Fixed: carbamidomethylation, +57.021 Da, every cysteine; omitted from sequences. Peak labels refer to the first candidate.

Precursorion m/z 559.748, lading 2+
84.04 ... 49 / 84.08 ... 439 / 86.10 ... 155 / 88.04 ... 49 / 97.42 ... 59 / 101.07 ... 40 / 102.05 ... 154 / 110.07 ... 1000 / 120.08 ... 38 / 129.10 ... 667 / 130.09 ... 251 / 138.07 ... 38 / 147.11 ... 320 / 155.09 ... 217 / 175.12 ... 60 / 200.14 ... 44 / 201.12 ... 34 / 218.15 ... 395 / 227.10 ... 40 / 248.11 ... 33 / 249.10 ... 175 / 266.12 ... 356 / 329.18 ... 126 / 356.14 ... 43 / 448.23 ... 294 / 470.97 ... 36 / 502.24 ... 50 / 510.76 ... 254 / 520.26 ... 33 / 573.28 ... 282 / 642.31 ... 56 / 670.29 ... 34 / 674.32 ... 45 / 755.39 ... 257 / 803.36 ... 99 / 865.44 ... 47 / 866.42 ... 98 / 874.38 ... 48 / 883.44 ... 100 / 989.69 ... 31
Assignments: 147.11 = y1, 218.15 = y2, 573.28 = y5, 266.12 = b2, 129.10 = y1-H2O, 130.09 = y1-NH3, 200.14 = y2-H2O, 201.12 = y2-NH3, 329.18 = y3-H2O, 642.31 = y6-H3PO4, 755.39 = y7-H3PO4, 883.44 = y8-H3PO4, 248.11 = b2-H2O, 249.10 = b2-NH3, 448.23 = b4-H3PO4, 674.32 = b6-H3PO4, 803.36 = b7-H3PO4, 874.38 = b8-H3PO4, 510.76 = prec-H3PO4^2, 227.10 = int(PE), 356.14 = int(PEE), 84.04 = imm(E-H2O), 84.08 = imm(K-NH3), 86.10 = imm(L/I), 101.07 = imm(Q), 102.05 = imm(E), 110.07 = imm(H)
Proposed peptide: HQLS(+79.97)PEEAK
P(correct): 0.99
Calculated mass: 1117.4805 Da | Matched intensity: 88% | Bond coverage: 4 of 8 | Observed mass: 1117.481 Da

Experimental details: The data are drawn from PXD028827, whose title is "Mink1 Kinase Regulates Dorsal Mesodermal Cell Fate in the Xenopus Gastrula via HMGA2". Sample from Xenopus tropicalis. The sample: material: whole embryo lysate, soluble fraction; genotype: mink1 crispant; treatment: Cas9 with mink1 sgRNA injection; time: stage 11.5. Instrument: LTQ Orbitrap Elite.